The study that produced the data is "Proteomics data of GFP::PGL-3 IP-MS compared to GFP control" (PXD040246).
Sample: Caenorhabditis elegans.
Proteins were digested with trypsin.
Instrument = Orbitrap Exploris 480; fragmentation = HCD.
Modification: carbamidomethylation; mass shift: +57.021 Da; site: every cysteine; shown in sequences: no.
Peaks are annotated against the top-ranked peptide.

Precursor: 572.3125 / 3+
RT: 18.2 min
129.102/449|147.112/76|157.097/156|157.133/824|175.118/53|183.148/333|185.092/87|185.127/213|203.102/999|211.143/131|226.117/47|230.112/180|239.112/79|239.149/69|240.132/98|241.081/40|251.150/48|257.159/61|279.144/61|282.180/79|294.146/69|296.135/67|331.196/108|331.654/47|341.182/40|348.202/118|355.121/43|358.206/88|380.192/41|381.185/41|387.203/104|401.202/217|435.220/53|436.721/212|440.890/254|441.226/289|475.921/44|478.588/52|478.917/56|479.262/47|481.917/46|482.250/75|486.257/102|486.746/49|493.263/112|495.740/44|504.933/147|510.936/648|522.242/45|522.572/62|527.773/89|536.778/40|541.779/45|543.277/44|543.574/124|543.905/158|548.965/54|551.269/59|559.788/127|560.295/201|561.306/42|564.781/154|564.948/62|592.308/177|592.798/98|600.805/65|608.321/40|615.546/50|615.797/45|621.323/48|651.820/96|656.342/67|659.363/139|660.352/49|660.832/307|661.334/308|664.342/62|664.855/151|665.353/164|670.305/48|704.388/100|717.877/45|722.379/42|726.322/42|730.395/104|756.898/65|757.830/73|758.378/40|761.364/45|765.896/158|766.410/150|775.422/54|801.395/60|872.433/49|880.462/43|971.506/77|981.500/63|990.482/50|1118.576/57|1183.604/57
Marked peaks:
y2 203.10
y3 331.20
y5 560.30
y6 659.36
y7 730.40
y11(2+) 541.78
y12 1183.60
y12(2+) 592.31
y13(2+) 660.83
y14(3+) 478.59
y15(2+) 765.90
y15(3+) 510.94
b2 185.13
b3 282.18
b10(2+) 493.26
y2-H2O 185.09
y3-H2O(2+) 157.10
y5-NH3 543.28
y13-H2O(2+) 651.82
y15-H2O(2+) 756.90
a2 157.13
internal-PIH 348.20
internal-TQK 358.21
y13(2+)+i 661.33
Assignment: ALPIHTSAGHAVTQKPS
ID confidence: 99%
Mods: none
Calculated mass: 1713.9162 Da
Precursor mass error: -0.3 ppm
Intensity explained: 44%
Bonds covered: 10 of 16
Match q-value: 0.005
Protein's organism: Caenorhabditis elegans
Observed mass: 1713.916 Da
Residues whose order the peaks leave open: A1-L2, S7-H10, T13-Q14, P16-S17